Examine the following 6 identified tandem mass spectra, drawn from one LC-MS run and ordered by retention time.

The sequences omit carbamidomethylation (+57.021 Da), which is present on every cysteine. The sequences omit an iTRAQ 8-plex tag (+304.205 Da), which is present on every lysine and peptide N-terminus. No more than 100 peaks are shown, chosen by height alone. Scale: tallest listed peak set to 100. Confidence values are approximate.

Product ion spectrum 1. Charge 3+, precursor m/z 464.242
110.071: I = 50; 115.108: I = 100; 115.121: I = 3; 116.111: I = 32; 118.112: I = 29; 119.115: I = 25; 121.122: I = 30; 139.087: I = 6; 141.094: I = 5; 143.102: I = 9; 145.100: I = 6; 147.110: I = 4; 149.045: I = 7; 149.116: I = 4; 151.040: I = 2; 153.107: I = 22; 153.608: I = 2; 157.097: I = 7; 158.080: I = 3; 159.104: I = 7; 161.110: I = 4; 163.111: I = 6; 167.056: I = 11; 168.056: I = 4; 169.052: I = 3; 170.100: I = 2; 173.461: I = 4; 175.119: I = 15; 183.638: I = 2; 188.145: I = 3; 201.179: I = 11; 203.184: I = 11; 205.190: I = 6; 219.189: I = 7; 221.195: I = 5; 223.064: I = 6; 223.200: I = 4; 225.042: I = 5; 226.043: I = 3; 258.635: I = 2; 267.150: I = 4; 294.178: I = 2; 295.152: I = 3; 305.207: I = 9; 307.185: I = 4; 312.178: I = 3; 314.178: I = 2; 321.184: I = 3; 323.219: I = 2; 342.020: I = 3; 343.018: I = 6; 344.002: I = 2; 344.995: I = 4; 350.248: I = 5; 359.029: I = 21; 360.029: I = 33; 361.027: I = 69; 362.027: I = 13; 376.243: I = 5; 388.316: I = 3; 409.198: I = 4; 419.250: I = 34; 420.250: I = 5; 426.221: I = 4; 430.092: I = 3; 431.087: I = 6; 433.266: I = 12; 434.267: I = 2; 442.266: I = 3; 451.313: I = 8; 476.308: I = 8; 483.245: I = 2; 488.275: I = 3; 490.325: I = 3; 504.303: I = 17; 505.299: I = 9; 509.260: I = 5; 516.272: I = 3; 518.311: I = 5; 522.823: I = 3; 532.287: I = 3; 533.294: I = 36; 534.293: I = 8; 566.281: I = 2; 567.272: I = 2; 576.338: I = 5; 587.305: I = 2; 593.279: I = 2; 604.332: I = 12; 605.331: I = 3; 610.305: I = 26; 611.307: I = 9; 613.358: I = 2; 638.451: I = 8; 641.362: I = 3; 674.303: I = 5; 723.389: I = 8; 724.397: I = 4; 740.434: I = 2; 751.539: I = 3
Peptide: NNAITM(+15.99)NHR
Conf.: firm, 99%
Assignments:
115.108	reporter ion
110.071	imm(H)
533.294	b2
419.250	b1
116.111	reporter ion
121.122	reporter ion
118.112	reporter ion
610.305	y5-CH4SO
119.115	reporter ion
175.119	y1
604.332	b3
611.307	y5-CH4SO isotope
505.299	a2
534.293	b2 isotope
723.389	y6-CH4SO
420.250	b1 isotope
674.303	y5
509.260	y4-CH4SO
576.338	a3
426.221	y3
724.397	y6-CH4SO isotope
409.198	y3-NH3
312.178	y2
516.272	b2-NH3
605.331	b3 isotope
295.152	y2-NH3
115.121	reporter ion
587.305	b3-NH3

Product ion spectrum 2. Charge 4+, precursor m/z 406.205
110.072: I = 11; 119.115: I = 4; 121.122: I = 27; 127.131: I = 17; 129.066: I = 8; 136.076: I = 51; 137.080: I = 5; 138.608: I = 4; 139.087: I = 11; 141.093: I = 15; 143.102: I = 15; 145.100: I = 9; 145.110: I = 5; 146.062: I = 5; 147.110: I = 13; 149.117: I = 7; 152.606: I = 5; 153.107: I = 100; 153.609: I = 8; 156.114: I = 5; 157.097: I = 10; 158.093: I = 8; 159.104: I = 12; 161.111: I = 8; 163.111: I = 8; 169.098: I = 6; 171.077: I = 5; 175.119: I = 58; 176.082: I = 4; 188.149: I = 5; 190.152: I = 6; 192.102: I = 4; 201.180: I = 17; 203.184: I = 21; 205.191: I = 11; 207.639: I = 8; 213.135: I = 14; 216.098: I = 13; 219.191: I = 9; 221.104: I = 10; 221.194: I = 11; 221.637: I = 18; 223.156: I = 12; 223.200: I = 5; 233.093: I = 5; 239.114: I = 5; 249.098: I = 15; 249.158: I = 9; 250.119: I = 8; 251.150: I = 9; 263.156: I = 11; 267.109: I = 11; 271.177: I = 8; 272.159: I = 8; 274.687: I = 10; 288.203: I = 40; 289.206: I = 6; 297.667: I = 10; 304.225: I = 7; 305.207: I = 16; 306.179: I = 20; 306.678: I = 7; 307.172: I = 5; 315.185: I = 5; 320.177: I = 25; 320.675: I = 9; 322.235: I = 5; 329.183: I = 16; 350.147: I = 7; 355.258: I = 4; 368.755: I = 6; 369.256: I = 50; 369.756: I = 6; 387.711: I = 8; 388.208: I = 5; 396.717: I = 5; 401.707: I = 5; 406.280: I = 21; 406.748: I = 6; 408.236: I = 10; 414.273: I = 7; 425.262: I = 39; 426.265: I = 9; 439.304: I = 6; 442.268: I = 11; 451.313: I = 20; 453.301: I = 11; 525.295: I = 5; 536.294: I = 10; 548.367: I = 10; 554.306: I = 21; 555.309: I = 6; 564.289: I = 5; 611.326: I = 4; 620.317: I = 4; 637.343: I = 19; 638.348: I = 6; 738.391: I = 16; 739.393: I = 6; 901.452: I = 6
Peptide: HTNYTM(+15.99)EHIR
Conf.: firm, 99%
Assignments:
175.119	y1
136.076	imm(Y)
288.203	y2
425.262	y3
121.122	reporter ion
320.177	b3-H2O 2+
554.306	y4
637.343	y5-CH4SO
221.637	b1 2+
738.391	y6-CH4SO
329.183	b3 2+
213.135	y3 2+
442.268	b1
110.072	imm(H)
263.156	b2-H2O 2+
408.236	y3-NH3
536.294	y4-H2O
426.265	y3 isotope
320.675	b3-NH3 2+
158.093	y1-NH3
271.177	y2-NH3
414.273	a1
739.393	y6-CH4SO isotope
555.309	y4 isotope
289.206	y2 isotope
638.348	y5-CH4SO isotope
901.452	y7-CH4SO
401.707	precursor-H2O 4+
137.080	imm(Y) isotope
119.115	reporter ion

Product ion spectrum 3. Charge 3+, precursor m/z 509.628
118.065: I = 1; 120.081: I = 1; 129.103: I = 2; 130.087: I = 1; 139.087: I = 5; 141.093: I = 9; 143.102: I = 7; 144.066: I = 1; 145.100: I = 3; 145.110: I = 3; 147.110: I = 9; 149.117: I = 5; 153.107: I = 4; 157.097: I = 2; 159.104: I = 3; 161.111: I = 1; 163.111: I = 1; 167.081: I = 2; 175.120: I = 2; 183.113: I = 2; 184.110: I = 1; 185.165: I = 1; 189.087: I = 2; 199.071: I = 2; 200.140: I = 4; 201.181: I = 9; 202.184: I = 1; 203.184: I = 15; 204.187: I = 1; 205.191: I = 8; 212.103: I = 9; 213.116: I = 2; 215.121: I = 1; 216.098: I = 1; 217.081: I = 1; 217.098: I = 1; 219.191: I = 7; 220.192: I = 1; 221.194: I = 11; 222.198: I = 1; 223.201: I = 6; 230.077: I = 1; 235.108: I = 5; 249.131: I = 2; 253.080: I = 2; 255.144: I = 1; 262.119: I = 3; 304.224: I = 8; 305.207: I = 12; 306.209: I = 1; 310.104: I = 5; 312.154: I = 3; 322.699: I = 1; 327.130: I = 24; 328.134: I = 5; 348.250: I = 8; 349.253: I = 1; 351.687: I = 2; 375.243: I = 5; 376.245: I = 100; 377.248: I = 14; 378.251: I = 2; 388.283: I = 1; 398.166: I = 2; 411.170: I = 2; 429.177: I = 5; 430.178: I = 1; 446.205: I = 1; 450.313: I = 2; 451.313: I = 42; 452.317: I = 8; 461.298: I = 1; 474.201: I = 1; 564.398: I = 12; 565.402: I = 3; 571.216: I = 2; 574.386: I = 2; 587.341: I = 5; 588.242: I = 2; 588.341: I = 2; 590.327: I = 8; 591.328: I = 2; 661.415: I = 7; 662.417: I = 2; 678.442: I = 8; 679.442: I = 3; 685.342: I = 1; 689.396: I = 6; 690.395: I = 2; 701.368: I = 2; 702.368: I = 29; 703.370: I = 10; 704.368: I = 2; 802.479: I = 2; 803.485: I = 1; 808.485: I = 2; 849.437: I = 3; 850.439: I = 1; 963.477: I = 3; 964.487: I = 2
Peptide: APNDFNLK
Conf.: firm, 99%
Assignments:
376.245	b1
451.313	y1
702.368	b4
327.130	internal PND
377.248	b1 isotope
564.398	y2
703.370	b4 isotope
212.103	internal PN
678.442	y3
348.250	a1
452.317	y1 isotope
661.415	y3-NH3
587.341	b3
328.134	internal PND isotope
963.477	b6
565.402	y2 isotope
849.437	b5
679.442	y3 isotope
262.119	internal FN
662.417	y3-NH3 isotope
964.487	b6 isotope
704.368	b4 2nd isotope
588.341	b3 isotope
808.485	y4-NH3
378.251	b1 2nd isotope
685.342	b4-NH3
850.439	b5 isotope
230.077	internal ND
349.253	a1 isotope

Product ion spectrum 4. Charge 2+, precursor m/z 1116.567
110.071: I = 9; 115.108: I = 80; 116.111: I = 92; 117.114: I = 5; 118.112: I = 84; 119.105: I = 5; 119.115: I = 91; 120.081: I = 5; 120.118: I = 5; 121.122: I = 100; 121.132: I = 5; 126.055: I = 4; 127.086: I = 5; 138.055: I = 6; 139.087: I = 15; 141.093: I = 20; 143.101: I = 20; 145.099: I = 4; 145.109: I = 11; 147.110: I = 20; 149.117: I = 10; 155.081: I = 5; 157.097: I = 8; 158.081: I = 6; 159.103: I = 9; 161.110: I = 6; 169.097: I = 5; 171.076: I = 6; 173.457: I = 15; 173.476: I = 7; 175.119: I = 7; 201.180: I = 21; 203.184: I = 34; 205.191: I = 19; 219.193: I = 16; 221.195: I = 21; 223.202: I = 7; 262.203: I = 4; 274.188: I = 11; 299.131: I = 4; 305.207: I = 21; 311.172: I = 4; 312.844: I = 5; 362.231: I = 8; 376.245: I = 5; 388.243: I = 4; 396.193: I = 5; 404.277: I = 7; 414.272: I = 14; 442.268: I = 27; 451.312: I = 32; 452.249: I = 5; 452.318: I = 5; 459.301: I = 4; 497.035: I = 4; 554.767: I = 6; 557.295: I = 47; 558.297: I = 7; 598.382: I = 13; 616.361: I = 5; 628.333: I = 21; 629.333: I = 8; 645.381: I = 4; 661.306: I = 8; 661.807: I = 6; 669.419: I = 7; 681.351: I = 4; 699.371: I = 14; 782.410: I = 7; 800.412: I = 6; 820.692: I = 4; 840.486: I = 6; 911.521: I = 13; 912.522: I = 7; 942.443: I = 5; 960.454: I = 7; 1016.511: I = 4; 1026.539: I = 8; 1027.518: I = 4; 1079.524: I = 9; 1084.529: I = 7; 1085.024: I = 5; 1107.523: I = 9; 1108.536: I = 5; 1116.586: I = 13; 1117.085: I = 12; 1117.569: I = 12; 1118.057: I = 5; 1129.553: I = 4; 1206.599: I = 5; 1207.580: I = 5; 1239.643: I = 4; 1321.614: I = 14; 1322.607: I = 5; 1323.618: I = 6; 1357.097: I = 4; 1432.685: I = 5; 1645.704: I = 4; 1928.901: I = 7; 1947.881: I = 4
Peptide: HDAATCFVDAGNAFK
Conf.: firm, 99%
Assignments:
121.122	reporter ion
116.111	reporter ion
119.115	reporter ion
118.112	reporter ion
115.108	reporter ion
557.295	b2
451.312	y1
442.268	b1
628.333	b3
414.272	a1
699.371	b4
1321.614	b9
598.382	y2
911.521	y6
110.071	imm(H)
1107.523	b7
1079.524	a7
661.306	b9 2+
1026.539	y7
629.333	b3 isotope
558.297	b2 isotope
912.522	y6 isotope
782.410	b5-H2O
669.419	y3
960.454	b6
661.807	b9 2+ isotope
800.412	b5
840.486	y5
1323.618	b9 2nd isotope
1108.536	b7 isotope
120.118	reporter ion
452.318	y1 isotope
1322.607	b9 isotope
1206.599	b8
117.114	reporter ion
942.443	b6-H2O
119.105	reporter ion
681.351	b4-H2O

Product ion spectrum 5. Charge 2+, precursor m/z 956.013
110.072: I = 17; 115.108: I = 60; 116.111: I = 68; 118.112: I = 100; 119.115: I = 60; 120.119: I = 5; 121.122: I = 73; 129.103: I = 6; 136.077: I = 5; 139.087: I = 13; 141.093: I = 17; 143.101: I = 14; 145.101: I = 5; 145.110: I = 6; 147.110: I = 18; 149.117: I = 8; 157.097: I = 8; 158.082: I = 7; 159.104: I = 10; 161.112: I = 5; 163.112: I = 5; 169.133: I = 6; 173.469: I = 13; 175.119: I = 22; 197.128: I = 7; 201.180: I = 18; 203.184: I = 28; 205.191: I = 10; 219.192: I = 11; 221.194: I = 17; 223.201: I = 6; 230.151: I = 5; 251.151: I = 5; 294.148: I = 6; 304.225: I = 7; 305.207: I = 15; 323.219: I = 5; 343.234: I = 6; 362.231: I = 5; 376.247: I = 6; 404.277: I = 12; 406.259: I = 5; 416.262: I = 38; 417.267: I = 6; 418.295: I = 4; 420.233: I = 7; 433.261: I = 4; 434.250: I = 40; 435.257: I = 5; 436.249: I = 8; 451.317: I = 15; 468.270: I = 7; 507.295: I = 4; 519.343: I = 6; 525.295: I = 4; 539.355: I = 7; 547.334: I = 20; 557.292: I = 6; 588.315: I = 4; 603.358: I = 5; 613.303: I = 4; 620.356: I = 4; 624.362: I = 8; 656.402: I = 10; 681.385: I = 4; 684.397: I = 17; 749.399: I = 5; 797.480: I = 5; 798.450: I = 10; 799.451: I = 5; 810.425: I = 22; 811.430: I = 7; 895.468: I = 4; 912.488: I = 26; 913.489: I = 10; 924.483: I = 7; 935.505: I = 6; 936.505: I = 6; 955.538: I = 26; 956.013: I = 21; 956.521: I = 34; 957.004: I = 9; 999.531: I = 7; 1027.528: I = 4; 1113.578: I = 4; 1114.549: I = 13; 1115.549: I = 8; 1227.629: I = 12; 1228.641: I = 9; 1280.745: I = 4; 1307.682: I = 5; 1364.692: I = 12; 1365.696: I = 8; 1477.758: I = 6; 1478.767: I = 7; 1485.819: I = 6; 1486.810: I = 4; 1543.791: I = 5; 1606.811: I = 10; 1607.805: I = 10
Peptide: ELHLSDNPLGDAGLR
Conf.: firm, 99%
Assignments:
118.112	reporter ion
121.122	reporter ion
116.111	reporter ion
115.108	reporter ion
119.115	reporter ion
434.250	b1
416.262	y4
956.521	precursor 2+ isotope
912.488	y9
175.119	y1
956.013	precursor 2+
547.334	b2
684.397	b3
110.072	imm(H)
1114.549	y11
1364.692	y13
1227.629	y12
913.489	y9 isotope
798.450	y8
1607.805	b13-NH3 isotope
656.402	a3
1606.811	b13-NH3
1228.641	y12 isotope
1115.549	y11 isotope
1365.696	y13 isotope
999.531	b6
1478.767	b11-NH3
1477.758	y14
557.292	b7 2+
519.343	a2
417.267	y4 isotope
406.259	a1
799.451	y8 isotope
120.119	reporter ion
435.257	b1 isotope
797.480	b4
1027.528	y10
895.468	y9-NH3
588.315	y6
1113.578	b7

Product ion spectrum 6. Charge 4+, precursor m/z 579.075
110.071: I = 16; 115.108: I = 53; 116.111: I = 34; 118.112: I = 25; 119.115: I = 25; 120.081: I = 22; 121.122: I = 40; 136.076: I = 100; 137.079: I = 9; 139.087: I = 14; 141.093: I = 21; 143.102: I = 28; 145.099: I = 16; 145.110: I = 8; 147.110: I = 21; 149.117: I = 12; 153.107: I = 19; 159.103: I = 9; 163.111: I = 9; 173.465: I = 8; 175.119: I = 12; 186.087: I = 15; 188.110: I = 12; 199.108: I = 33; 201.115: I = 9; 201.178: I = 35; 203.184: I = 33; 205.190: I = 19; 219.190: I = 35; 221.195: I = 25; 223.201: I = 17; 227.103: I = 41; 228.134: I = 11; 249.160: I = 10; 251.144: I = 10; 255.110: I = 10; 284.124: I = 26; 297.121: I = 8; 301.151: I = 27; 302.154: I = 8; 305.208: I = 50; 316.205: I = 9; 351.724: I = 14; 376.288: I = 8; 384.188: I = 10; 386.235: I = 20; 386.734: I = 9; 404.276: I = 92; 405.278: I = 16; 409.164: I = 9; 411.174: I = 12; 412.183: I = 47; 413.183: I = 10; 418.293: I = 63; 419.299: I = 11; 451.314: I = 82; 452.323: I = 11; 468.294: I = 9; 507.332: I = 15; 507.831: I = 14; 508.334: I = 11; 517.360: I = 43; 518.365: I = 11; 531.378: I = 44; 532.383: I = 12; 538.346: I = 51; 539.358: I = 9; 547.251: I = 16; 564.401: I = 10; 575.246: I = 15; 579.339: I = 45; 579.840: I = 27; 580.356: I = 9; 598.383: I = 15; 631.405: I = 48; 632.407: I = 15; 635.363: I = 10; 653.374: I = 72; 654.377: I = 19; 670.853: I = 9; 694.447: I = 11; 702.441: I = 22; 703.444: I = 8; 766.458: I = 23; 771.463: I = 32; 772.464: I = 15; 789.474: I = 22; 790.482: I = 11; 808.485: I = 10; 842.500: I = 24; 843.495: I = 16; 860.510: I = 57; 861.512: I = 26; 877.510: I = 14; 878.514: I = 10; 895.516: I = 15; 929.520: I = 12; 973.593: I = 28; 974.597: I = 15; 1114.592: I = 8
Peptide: VLNASAIPEGQYIDSK
Conf.: firm, 99%
Assignments:
136.076	imm(Y)
404.276	b1
451.314	y1
653.374	y3
860.510	b6
115.108	reporter ion
538.346	y2
631.405	b3
412.183	internal PEGQ
517.360	b2
121.122	reporter ion
116.111	reporter ion
771.463	b5-H2O
973.593	b7
284.124	internal PEG
861.512	b6 isotope
119.115	reporter ion
118.112	reporter ion
842.500	b6-H2O
766.458	y4
702.441	b4
789.474	b5
654.377	y3 isotope
405.278	b1 isotope
632.407	b3 isotope
575.246	internal PEGQY
974.597	b7 isotope
772.464	b5-H2O isotope
929.520	y5
790.482	b5 isotope
518.365	b2 isotope
635.363	y3-H2O
413.183	internal PEGQ isotope
670.853	y9 2+
137.079	imm(Y) isotope
703.444	b4 isotope
1114.592	y7
376.288	a1

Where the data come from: The sample was sourced from Sus scrofa domesticus. Muscle lysed in SDS/urea buffer with PMSF, reduced with TCEP, alkylated with iodoacetamide, trypsin digested, iTRAQ 8-plex labelled, pooled and fractionated; nano-LC-MS/MS on an Orbitrap instrument. Sample details: run type: fraction series; strain: Duroc x Landrace x Large White crossbred; material: longissimus dorsi skeletal muscle; multiplexed diets: control (1.31% lysine), lysine deficiency (0.83% lysine), lysine rescue, pooled reference; fraction: 14. Digestion protease: trypsin. The peptide ions were fragmented by HCD; the mass spectrometer was Orbitrap Fusion.